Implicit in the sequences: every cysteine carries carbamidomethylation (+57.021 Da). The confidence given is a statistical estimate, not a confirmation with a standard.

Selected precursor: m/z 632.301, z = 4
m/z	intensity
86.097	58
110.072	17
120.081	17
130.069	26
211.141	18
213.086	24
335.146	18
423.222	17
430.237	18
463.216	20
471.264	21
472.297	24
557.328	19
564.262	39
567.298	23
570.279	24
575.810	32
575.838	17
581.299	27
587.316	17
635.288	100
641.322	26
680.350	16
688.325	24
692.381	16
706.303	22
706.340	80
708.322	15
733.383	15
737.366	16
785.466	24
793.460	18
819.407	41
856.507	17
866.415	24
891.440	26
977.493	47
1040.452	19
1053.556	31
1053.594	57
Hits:
* GDLPDPIGTGLDPDWSAIAATQCR (confidence 0.90)
Molecular formula: C108H168N30O38S; Monoisotopic mass: 2525.1857 Da; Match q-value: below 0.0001; From protein: Inositol 1,4,5-trisphosphate-gated calcium channel ITPR3 (ITPR3, Q14573); Protein positions: 1704-1727; Order taken from the database: G1-T9, G10-D12, P13-W15, S16-A17, C23-R24
Peak assignments:
y2	335.146
y3	463.216
y4	564.262
y5	635.288
y6	706.340
y7	819.407
y9	977.493
y12++	688.325
b9	866.415
internal-PD	213.086
internal-LPDP	423.222
imm L/I	86.097

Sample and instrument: Species of origin: Homo sapiens. The enzyme used for digestion was trypsin. Run on TripleTOF 5600.